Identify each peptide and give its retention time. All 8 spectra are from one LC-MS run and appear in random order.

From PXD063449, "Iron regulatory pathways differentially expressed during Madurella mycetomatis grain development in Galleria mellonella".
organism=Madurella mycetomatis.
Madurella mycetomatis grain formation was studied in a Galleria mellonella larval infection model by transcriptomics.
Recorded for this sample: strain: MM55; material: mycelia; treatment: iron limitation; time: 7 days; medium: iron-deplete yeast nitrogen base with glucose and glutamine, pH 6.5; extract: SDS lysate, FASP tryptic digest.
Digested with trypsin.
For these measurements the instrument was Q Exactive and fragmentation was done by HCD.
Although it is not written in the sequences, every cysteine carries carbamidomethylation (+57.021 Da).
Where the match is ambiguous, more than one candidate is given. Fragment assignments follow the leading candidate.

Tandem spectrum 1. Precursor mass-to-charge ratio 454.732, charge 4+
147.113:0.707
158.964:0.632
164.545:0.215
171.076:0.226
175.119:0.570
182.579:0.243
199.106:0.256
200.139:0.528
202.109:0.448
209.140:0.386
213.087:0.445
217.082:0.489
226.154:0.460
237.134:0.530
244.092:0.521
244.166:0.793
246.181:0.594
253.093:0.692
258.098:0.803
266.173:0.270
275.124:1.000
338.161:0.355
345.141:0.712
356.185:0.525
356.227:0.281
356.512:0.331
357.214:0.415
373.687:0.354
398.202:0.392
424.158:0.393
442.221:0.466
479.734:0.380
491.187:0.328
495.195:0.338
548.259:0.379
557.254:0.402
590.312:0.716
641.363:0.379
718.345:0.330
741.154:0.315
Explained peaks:
ion	m/z
y1 +K	147.113
y2 +V	246.181
y5 +TDQ	590.312
b2 +HH	275.124
b6++	373.687
b7++ +H	442.221
b8+++ +E	338.161
b9++ +T	557.254
y3-H2O	356.227
y3-NH3	357.214
b3-H2O	356.185
b9-H2O++	548.259
int TDQ	345.141
Assignment: HHVTDRHETLTDQVK
How sure: 99%
Elution time: 18.4 minutes

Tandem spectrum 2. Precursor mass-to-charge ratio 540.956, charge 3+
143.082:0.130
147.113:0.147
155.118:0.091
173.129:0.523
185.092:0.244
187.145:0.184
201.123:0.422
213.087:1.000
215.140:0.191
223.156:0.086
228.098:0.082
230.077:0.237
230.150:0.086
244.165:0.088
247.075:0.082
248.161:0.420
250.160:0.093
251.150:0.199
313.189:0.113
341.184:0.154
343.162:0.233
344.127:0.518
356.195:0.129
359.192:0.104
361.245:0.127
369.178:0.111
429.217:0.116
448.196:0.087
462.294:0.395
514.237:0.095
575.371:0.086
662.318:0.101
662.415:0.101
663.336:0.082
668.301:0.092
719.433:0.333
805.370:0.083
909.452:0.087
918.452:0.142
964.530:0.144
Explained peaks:
ion	m/z
y1 +K	147.113
y2 +T	248.161
y3 +I	361.245
y4 +T	462.294
y5 +I	575.371
y6 +S	662.415
y7 +G	719.433
y10 +GST	964.530
b2 +VT	201.123
y2-H2O	230.150
a2	173.129
int PDM	344.127
int LGST	359.192
int PDMLG	514.237
Assignment: VTPDMLGSTGSITITK
How sure: 99%
Elution time: 50.8 minutes

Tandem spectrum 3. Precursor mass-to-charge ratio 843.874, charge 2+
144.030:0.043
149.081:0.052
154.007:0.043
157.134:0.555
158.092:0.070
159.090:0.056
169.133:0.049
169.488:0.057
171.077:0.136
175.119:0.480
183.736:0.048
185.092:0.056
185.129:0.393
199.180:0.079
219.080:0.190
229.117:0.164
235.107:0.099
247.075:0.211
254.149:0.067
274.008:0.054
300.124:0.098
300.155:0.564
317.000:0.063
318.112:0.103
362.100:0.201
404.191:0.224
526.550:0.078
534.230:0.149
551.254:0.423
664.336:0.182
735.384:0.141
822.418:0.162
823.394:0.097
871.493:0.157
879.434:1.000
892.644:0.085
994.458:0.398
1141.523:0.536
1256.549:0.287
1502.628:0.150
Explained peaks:
ion	m/z
y1 +R	175.119
y4 +GGD	404.191
y5 +F	551.254
y6 +I	664.336
y7 +A	735.384
y8 +S	822.418
y9 +G	879.434
y10 +D	994.458
y11 +F	1141.523
y12 +D	1256.549
y14 +DM	1502.628
b2 +AL	185.129
b3 +D	300.155
y1-NH3	158.092
y5-NH3	534.230
a2	157.134
int DM-CO	219.080
int LD	229.117
int DM	247.075
int DMD	362.100
Assignment: ALDMDFDGSAIFGGDR
How sure: 99%
Elution time: 75.4 minutes

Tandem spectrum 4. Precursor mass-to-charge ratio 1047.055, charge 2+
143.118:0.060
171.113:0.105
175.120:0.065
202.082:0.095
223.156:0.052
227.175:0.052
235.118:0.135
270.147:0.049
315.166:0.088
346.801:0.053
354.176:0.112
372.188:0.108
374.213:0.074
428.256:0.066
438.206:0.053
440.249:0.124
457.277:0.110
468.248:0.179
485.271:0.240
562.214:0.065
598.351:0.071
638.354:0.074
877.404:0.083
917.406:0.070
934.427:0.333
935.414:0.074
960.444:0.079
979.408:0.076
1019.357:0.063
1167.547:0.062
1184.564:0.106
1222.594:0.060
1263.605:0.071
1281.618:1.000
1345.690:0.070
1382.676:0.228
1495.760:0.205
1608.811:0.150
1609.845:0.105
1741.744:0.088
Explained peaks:
ion	m/z
y1 +R	175.120
y3 +AQ	374.213
y8	877.404
y9 +G	934.427
y11 +HI	1184.564
y12 +P	1281.618
y13 +T	1382.676
y14 +L	1495.760
y15 +I	1608.811
b2 +GL	171.113
b4 +SN	372.188
b5 +I	485.271
b6 +I	598.351
y9-NH3	917.406
y11-NH3	1167.547
y12-H2O	1263.605
b4-H2O	354.176
b5-NH3	468.248
a2	143.118
a5	457.277
int SN	202.082
int II	227.175
int PH	235.118
int LSN	315.166
Assignment: GLSNIILTPHIGGSTEEAQR
How sure: 99%
Elution time: 48.0 minutes

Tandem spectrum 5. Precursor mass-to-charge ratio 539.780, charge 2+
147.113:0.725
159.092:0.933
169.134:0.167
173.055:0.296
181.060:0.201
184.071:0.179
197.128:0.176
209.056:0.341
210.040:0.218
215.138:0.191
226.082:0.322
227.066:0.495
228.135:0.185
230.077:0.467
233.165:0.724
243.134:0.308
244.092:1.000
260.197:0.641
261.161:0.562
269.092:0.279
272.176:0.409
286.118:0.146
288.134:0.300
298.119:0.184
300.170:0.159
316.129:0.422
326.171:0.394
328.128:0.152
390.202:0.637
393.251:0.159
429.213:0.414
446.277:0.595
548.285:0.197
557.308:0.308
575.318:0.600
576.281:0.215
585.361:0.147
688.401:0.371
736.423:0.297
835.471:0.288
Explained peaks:
ion	m/z
y1 +K	147.113
y2 +I	260.197
y3 +W	446.277
y4 +E	575.318
y5 +I	688.401
y6 +F	835.471
b2 +DQ	244.092
y4-H2O	557.308
b2-H2O	226.082
b2-NH3	227.066
int IE-CO	215.138
int FI-CO	233.165
int IE	243.134
int FI	261.161
int WI-CO	272.176
int EW-CO	288.134
int EW-H2O	298.119
int WI	300.170
int EW	316.129
int FIE	390.202
int IEW	429.213
int FIEW	576.281
imm W	159.092
Assignment: DQFIEWIK
How sure: 99%
Elution time: 64.8 minutes

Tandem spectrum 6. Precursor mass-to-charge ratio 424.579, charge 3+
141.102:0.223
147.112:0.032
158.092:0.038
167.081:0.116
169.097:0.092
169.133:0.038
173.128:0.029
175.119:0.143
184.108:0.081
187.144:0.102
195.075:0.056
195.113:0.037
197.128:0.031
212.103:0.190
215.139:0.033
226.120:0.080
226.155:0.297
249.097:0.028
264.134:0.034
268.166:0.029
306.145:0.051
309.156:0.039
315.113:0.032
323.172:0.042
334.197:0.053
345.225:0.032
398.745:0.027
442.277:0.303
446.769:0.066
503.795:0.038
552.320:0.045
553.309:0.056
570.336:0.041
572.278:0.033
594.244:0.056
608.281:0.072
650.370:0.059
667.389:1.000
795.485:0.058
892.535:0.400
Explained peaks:
ion	m/z
y1 +R	175.119
y3 +GL	345.225
y4 +P	442.277
y5 +Q	570.336
y6 +P	667.389
y6++	334.197
y7 +K	795.485
y8 +P	892.535
y8++	446.769
y9++ +N	503.795
y10++ +P	552.320
b2 +AP	169.097
y1-NH3	158.092
y5-NH3	553.309
a2	141.102
int PN-CO	184.108
int PP	195.113
int PN	212.103
int PQ	226.120
int PK	226.155
int PGL	268.166
int PPN	309.156
int PQP	323.172
Assignment: APPNPKPQPGLR
How sure: 99%
Elution time: 19.6 minutes

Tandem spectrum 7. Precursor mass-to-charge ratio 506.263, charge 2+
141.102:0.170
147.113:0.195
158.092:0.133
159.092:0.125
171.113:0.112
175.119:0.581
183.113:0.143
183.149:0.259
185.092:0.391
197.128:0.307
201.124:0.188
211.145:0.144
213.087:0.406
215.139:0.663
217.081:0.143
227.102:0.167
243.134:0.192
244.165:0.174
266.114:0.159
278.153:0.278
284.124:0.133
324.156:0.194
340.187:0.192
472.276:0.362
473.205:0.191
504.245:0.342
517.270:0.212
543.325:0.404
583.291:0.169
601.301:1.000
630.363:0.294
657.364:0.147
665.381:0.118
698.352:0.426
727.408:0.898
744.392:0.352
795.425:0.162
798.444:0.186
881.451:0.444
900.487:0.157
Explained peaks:
ion	m/z
y1 +K	147.113
y2 +M	278.153
y4 +PE	504.245
y5 +P	601.301
y6 +P	698.352
b2 +EI	243.134
y5-H2O	583.291
a2	215.139
int PPE	324.156
Assignment: EIAPPPEMK
How sure: 99%
Elution time: 26.4 minutes

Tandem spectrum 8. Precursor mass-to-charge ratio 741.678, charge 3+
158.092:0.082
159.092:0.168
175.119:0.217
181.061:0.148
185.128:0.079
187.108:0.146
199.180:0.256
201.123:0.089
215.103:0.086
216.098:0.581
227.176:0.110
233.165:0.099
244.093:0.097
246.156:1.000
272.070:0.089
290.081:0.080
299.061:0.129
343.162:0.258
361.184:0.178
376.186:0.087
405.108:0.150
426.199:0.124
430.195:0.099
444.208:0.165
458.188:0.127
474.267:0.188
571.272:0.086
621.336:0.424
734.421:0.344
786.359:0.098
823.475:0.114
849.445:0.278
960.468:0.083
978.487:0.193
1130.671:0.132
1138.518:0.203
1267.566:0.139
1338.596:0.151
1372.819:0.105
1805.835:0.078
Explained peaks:
ion	m/z
y1 +R	175.119
y2 +A	246.156
y3 +D	361.184
y4 +L	474.267
y5 +F	621.336
y6 +L	734.421
y7 +D	849.445
y8 +E	978.487
y9 +C	1138.518
y10 +E	1267.566
y11 +A	1338.596
b2 +SQ	216.098
b4 +ID	444.208
b7 +VQD	786.359
y1-NH3	158.092
y8-H2O	960.468
b4-H2O	426.199
int DV-CO	187.108
int DV	215.103
int QD	244.093
int EC-H2O	272.070
int EC	290.081
int DVQ	343.162
int DLF	376.186
int CED	405.108
int DVQD	458.188
Assignment: SQIDVQDVAECEDLFLDAR
How sure: 99%
Elution time: 74.7 minutes